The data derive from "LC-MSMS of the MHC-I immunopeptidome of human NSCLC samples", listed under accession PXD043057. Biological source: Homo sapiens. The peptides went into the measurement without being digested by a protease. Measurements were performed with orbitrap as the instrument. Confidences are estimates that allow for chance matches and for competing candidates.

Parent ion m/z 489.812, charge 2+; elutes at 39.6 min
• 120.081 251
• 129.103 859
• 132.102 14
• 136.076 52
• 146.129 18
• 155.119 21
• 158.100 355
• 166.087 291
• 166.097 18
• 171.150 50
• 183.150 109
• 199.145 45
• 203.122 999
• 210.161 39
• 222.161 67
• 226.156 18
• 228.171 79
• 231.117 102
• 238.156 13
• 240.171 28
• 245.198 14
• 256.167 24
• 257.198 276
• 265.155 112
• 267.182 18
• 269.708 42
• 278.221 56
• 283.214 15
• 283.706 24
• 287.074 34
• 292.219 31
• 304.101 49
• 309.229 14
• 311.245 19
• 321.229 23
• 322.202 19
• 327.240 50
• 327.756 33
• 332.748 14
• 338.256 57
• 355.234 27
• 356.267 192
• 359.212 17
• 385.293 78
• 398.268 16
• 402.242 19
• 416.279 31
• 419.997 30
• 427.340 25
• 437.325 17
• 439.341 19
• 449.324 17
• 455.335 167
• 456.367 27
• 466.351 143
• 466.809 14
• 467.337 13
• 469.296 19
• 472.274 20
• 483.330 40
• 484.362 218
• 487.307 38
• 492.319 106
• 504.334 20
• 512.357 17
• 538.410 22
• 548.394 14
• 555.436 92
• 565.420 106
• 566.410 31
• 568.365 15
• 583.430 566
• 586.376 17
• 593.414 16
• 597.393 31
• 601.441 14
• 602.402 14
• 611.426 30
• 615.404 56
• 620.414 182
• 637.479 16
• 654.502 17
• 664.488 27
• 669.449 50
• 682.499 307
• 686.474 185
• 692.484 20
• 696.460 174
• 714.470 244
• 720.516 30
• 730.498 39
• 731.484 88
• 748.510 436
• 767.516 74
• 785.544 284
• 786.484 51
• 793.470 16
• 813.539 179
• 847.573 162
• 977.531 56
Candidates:
#1 MVKKKVVF, probability 99%
PTMs: none
Theoretical neutral mass: 977.6096 Da
Share of listed intensity explained: 50%
Backbone bonds with an ion: 7 of 7
Protein match: SUMO-activating enzyme subunit 1 (SAE1, Q9UBE0)
Protein's organism: Homo sapiens
Peak assignments:
166.087,y1
265.155,y2
492.319,y4
620.414,y5
748.510,y6
847.573,y7
231.117,b2
359.212,b3
487.307,b4
615.404,b5
714.470,b6
813.539,b7
731.484,y6-NH3
469.296,b4-H2O
597.393,b5-H2O
696.460,b6-H2O
398.268,b7-H2O^2
203.122,a2
686.474,a6
785.544,a7
327.240,int(KVV)
356.267,int(VKK)
385.293,int(KKK)
455.335,int(KKVV)
484.362,int(VKKK)
120.081,immonium F